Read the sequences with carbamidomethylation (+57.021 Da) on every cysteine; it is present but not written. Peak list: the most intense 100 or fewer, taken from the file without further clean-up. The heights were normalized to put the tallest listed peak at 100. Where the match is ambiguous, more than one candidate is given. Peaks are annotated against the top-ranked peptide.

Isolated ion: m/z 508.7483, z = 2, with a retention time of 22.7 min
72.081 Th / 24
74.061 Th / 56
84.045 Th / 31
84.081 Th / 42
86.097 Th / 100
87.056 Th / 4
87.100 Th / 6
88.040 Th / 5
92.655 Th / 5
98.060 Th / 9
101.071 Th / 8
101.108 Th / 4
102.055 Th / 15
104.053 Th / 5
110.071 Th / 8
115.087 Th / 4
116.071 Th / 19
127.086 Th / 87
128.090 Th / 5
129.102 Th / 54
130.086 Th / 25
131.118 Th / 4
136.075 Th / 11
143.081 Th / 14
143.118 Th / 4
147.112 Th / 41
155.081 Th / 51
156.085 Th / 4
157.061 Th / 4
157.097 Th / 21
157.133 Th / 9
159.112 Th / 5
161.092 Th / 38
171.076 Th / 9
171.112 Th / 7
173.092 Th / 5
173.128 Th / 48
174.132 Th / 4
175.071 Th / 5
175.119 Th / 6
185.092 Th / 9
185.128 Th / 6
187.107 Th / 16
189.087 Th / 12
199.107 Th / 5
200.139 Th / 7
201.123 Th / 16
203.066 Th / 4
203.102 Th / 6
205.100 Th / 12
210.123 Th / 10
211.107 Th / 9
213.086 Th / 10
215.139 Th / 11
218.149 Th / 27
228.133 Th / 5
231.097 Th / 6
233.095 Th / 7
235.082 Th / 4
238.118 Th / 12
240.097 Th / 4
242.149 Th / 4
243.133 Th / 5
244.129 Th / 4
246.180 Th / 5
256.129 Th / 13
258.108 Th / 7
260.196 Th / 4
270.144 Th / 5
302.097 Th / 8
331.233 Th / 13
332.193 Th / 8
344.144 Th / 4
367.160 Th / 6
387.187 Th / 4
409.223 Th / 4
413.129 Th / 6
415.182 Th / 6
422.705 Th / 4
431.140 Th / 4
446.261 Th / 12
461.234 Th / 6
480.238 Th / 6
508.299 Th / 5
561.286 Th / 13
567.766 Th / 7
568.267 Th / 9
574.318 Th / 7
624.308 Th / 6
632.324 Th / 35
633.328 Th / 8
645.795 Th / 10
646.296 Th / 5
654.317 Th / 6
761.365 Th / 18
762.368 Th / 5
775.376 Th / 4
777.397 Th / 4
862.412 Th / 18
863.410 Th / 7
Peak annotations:
mz,ion
147.11,y1 +K
218.15,y2 +A
331.23,y3 +L
446.26,y4 +D
561.29,y5 +D
632.32,y6 +A
761.37,y7 +E
862.41,y8 +T
480.24,y9++ +P
155.08,b2 +GP
256.13,b3 +T
129.10,y1-H2O
130.09,y1-NH3
200.14,y2-H2O
201.12,y2-NH3
422.71,y8-H2O++
238.12,b3-H2O
367.16,b4-H2O
127.09,a2
228.13,a3
302.10,int ADD
344.14,int DDL
415.18,int ADDL
431.14,int EADD
74.06,immonium T
84.05,immonium E-H2O
84.08,immonium K-NH3
86.10,immonium L/I
88.04,immonium D
101.11,immonium K
102.06,immonium E
87.10,immonium L/I 13C
128.09,a2 13C
156.09,b2 13C
633.33,y6 13C
762.37,y7 13C
863.41,y8 13C
Putative peptide: GPTEADDLAK [very high]
PTMs: none; Monoisotopic mass: 1015.4822 Da; Matched intensity: 59%; Backbone bonds with an ion: 9 of 9; Source protein: Glucose-6-phosphate 1-dehydrogenase (G6PD, A0A671W2T6); Residues: 515-524; Protein's organism: Sparus aurata; Observed mass: 1015.482 Da; Order not fixed by the main ion series: none

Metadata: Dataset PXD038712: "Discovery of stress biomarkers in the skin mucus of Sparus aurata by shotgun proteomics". The sample under study is from Sparus aurata. Sample details: material: skin mucus; treatment: hypoxia. For digestion, trypsin was used. The mass spectrometer used for acquisition was Q Exactive.